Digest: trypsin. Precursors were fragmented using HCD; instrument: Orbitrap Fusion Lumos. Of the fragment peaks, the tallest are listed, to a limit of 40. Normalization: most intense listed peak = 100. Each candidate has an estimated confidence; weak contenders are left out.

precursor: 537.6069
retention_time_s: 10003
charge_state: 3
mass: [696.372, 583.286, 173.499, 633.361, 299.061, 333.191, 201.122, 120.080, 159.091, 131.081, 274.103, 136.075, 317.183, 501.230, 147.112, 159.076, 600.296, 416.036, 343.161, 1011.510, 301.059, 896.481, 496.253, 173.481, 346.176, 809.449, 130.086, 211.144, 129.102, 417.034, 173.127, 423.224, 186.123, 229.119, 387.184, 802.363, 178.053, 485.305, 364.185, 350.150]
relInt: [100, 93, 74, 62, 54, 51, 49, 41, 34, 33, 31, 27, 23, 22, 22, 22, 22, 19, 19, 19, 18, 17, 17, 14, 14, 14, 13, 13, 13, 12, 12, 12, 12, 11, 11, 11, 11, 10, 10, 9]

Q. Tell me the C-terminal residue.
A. Lysine [K].

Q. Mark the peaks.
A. y1 +K at 147.112, y2 +W at 333.191, y3 +Y at 496.253, y4 +S at 583.286, y5 +I at 696.372, y6 +I at 809.449, y7 +S at 896.481, y8 +D at 1011.510, b2 +SA at 159.076, b3 +D at 274.103, b4 +L at 387.184, b5 +N at 501.230, b6 +V at 600.296, b8 +DS at 802.363, y1-H2O at 129.102, y1-NH3 at 130.086, a2 at 131.081, int(SI-CO) at 173.127, int(SI) at 201.122, int(DL) at 229.119, int(DLN) at 343.161, int(ISY-H2O) at 346.176, int(YW) at 350.150, int(ISY) at 364.185, Imm-Y at 136.075, Imm-W at 159.091

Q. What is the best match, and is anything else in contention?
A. SADLNVDSIISYWK
Chance of being right: 99%

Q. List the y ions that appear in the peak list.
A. y1, y2, y3, y4, y5, y6, y7 and y8.